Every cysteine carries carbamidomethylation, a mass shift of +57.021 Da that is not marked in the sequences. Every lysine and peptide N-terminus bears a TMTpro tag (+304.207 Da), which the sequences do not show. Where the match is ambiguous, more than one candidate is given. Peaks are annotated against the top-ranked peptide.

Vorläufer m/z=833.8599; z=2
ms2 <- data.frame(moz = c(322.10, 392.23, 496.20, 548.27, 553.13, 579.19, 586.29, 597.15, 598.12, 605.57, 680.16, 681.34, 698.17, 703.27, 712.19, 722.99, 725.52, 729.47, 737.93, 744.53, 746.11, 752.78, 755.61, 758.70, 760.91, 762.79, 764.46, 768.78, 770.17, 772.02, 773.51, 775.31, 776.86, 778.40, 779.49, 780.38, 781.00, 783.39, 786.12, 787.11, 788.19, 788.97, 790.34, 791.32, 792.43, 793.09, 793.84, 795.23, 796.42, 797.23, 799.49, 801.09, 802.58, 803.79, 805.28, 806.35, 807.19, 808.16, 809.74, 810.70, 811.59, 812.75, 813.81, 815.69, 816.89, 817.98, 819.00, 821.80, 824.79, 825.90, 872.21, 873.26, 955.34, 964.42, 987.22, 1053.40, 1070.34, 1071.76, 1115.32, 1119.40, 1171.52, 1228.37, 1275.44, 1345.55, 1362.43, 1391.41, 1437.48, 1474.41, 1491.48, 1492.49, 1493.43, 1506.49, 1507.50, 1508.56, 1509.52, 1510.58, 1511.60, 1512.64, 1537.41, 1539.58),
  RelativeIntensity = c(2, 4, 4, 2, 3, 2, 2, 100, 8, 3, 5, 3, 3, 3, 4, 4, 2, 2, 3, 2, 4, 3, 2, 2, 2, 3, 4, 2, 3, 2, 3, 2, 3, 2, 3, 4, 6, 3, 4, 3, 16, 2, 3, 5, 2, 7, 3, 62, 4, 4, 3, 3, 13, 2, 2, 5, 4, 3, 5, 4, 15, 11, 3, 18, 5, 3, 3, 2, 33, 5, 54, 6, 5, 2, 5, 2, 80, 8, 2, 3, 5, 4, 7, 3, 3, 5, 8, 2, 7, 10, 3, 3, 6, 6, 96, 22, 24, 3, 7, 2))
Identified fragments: 496.20 is y4; 597.15 is y5; 712.19 is y6; 872.21 is y7; 987.22 is y8; 1115.32 is y9; 1275.44 is y10; 392.23 is b1; 680.16 is b3; 795.23 is b4; 955.34 is b5; 1070.34 is b6; 1228.37 is b8; 1391.41 is b9; 1492.49 is b10; 579.19 is y5-H2O; 1474.41 is b10-H2O; 824.79 is parent-H2O(2+); 598.12 is y5 isotope; 681.34 is b3 isotope; 796.42 is b4 isotope; 873.26 is y7 isotope; 1493.43 is b10 isotope
Possible peptides:
1. SCQDCDTGYTR	high
Modified residues: only the fixed ones | Theoretical neutral mass: 1665.7048 Da | Cleavages seen: 10 of 10 | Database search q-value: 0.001 | Protein's organism: Homo sapiens | Specificity: one end was not made by the enzyme

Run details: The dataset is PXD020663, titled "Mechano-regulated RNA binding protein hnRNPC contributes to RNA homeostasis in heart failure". Sample origin: Homo sapiens. Protease used: trypsin. For these measurements the instrument was Orbitrap Fusion Lumos and fragmentation was done by CID. Fragment tolerance: 0.5 m/z.